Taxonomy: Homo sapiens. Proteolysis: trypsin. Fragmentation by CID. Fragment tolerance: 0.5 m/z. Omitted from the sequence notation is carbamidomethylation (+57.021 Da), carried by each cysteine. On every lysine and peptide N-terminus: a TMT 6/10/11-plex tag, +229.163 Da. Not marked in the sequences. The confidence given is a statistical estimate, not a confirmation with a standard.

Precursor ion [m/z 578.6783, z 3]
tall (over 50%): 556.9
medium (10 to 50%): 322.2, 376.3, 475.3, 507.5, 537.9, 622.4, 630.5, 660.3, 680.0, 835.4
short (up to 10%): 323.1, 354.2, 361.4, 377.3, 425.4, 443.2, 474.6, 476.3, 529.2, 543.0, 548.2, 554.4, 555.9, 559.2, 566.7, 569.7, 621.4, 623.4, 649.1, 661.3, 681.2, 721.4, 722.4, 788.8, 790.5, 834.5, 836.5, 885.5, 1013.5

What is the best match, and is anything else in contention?
DTITPQQVFVK
ID confidence: secure, 99%
Other candidates: -

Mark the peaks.
m/z 556.9: b8++
m/z 630.5: b9++
m/z 622.4: y3+
m/z 680.0: b10++
m/z 507.5: b7++
m/z 376.3: y1+
m/z 475.3: y2+
m/z 660.3: b4+
m/z 537.9: y7++
m/z 623.4: y3+ iso1
m/z 721.4: y4+
m/z 559.2: b3+
m/z 476.3: y2+ iso1
m/z 377.3: y1+ iso1
m/z 661.3: b4+ iso1
m/z 425.4: y5++
m/z 722.4: y4+ iso1
m/z 443.2: b6++
m/z 1013.5: b7+
m/z 885.5: b6+